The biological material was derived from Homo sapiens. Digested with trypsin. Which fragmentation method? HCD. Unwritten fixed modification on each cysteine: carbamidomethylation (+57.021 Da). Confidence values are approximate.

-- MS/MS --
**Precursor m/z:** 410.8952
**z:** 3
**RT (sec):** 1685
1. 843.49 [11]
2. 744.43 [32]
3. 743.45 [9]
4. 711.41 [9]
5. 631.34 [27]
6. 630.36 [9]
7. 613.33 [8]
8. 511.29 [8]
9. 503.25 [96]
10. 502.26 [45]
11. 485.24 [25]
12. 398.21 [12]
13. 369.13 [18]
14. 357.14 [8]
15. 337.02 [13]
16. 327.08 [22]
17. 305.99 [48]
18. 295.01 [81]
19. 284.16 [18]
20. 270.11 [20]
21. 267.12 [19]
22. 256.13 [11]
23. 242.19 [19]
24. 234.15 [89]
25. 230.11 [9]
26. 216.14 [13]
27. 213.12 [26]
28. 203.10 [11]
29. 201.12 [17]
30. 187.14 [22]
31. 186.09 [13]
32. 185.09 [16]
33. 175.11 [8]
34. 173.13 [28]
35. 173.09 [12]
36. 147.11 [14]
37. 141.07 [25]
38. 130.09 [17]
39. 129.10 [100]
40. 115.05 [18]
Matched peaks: 147.11: y1 +K, 234.15: y2 +S, 503.25: y5 +PGN[Deamidated], 631.34: y6 +K, 744.43: y7 +L, 843.49: y8 +V, 115.05: b2 +GG, 186.09: b3 +A, 129.10: y1-H2O, 130.09: y1-NH3, 216.14: y2-H2O, 485.24: y5-H2O, 613.33: y6-H2O, 711.41: b8-NH3, 230.11: int GAT, 270.11: int PGN[Deamidated], 357.14: int PGN[Deamidated]S, 398.21: int KPGN[Deamidated]
Putative IDs:
1. GGATTVLKPGN[Deamidated]SK 99%
Monoisotopic mass: 1229.6616 Da
Share of listed intensity explained: 52%
From protein: ETS-related transcription factor Elf-1 (ELF1, P32519)
Residues: 339-351
Precursor neutral mass: 1229.664 Da